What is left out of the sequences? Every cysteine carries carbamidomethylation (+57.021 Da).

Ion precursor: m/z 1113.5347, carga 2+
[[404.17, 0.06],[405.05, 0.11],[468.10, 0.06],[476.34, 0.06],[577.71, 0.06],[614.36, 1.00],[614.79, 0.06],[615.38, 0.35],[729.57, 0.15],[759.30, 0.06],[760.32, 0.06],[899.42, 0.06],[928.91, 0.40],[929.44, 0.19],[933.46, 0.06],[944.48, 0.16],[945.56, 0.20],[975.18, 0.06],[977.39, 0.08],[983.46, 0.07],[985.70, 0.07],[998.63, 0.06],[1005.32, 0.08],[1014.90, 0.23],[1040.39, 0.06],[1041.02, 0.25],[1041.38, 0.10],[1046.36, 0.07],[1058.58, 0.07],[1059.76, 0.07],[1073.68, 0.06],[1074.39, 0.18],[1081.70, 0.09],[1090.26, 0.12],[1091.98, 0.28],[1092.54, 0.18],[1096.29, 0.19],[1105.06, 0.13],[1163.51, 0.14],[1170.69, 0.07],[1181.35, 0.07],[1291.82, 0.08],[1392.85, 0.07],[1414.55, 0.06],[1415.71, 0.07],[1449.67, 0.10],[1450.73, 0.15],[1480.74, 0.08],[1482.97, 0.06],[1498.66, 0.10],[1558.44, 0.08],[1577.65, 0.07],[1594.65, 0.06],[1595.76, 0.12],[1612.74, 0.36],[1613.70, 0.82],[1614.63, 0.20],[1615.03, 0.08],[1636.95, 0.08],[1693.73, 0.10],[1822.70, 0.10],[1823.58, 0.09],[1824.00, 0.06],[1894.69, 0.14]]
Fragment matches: y(4) = 404.17 | y(6) = 614.36 | y(7) = 729.57 | b(7)-H2O = 759.30 | b(7)-NH3 = 760.32 | y(17)^2 = 928.91 | y(9) = 944.48 | y(19)^2 = 1014.90 | y(12) = 1291.82 | y(13) = 1392.85 | y(14) = 1449.67 | b(14)-NH3 = 1480.74 | b(15)-H2O = 1594.65 | b(15)-NH3 = 1595.76 | b(15) = 1612.74 | b(17) = 1822.70 | b(17)+i = 1823.58
Top hit: TPGDYGWGTSFLSKDPIAADK [0.98]
Chemical formula: C101H148N24O33 | Backbone bonds with an ion: 9 of 20 | From protein: Light harvesting protein (AB1Y20_008348, A0AB34IR02) | Position in protein: 185-205 | Protein's organism: Prymnesium parvum | Measured neutral mass: 2225.055 Da

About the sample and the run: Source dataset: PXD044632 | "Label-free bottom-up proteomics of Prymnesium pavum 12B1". Species sampled: Prymnesium parvum. Bottom-up label-free proteomics of the haptophyte alga Prymnesium parvum strain 12B1, aimed at finding tryptic peptides that confirm expression of the putative giant PKZILLA polyketide synthase proteins. One cell pellet was digested and injected three times as technical replicates. The sample: strain: 12B1; material: lyophilized cell pellet; extract: tryptic peptides (urea/SDS lysate). The proteins had been digested by trypsin. MS instrument: Orbitrap Fusion | fragmentation: CID. MS2 resolution: low (0.5 m/z tolerance).